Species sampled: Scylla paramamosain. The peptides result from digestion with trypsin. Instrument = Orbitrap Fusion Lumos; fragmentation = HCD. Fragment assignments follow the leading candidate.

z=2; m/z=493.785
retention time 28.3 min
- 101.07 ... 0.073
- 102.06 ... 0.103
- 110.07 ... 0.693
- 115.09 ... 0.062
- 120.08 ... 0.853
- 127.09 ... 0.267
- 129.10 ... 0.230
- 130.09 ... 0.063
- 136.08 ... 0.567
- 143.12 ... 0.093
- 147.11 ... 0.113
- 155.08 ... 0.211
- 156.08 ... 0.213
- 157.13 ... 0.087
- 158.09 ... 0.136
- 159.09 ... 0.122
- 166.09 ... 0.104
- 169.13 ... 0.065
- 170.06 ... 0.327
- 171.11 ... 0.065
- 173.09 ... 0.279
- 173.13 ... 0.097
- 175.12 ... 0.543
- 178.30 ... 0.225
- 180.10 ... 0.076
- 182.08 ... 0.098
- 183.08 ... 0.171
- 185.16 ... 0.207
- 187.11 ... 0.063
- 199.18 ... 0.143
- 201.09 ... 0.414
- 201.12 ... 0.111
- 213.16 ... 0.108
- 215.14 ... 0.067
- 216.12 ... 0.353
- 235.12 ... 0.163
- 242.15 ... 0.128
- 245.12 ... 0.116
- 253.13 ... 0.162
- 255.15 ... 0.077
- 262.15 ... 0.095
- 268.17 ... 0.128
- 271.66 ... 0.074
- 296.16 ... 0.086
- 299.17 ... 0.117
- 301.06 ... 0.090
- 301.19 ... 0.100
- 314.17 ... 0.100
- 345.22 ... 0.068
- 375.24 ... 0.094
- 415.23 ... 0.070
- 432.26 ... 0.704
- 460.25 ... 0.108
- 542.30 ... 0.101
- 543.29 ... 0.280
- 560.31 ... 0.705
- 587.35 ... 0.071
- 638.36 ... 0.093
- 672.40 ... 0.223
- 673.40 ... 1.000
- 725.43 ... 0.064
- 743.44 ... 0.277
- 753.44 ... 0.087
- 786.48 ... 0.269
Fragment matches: 175.12 is y1+; 262.15 is y2+; 375.24 is y3+; 432.26 is y4+; 560.31 is y5+; 673.40 is y6+; 786.48 is y7+; 201.09 is b2+; 314.17 is b3+; 158.09 is y1-NH3+; 245.12 is y2-NH3+; 415.23 is y4-NH3+; 542.30 is y5-H2O+; 543.29 is y5-NH3+; 271.66 is y5-H2O++; 183.08 is b2-H2O+; 296.16 is b3-H2O+; 102.06 is a1+; 173.09 is a2+; 143.12 is internal GL-CO; 171.11 is internal GL; 173.13 is internal LS-CO; 201.12 is internal LS; 242.15 is internal LQ; 299.17 is internal LQG; 101.07 is immonium Q
First choice: EAILQGLSR - near certain
Formula: C42H75N13O14
Theoretical neutral mass: 985.5556 Da
Share of listed intensity explained: 46%
Bonds covered: 7 of 8
Observed mass: 985.555 Da
Stretches of unproven order: E1-A2